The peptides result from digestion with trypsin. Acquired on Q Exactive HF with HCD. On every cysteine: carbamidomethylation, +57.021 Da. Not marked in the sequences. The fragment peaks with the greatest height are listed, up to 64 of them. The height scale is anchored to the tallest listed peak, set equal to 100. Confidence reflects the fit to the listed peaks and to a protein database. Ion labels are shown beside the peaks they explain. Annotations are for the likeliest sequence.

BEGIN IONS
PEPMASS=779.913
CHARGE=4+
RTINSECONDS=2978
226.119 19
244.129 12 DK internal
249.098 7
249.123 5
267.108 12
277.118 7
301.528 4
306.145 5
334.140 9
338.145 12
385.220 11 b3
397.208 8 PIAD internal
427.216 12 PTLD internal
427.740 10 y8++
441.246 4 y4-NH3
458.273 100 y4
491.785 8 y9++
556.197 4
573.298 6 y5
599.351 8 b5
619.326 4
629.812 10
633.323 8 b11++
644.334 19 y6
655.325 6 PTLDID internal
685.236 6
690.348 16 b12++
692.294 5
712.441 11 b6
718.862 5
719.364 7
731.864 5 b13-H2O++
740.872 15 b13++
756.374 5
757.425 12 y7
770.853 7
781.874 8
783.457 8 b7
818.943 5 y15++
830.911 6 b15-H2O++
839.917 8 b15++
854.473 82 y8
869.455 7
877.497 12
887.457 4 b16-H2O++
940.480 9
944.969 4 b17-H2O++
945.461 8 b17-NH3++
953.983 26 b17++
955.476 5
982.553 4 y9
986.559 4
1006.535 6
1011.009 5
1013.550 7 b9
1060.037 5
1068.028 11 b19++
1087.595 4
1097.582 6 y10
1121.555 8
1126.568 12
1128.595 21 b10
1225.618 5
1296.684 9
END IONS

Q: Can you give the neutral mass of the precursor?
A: 3115.623 Da, calculated as (m/z − 1.00728) × 4.

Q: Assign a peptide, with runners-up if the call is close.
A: RLDLTIATEDHNTPTLDIDKPIADPVSR, very strong

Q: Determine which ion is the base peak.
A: The signal at m/z 458.273 is annotated y4: the last 4 residues (PVSR), charge 1+.

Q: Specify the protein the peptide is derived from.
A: 3-isopropylmalate dehydratase large subunit (leuC, A0ABY6ICB7), residues 53 to 80.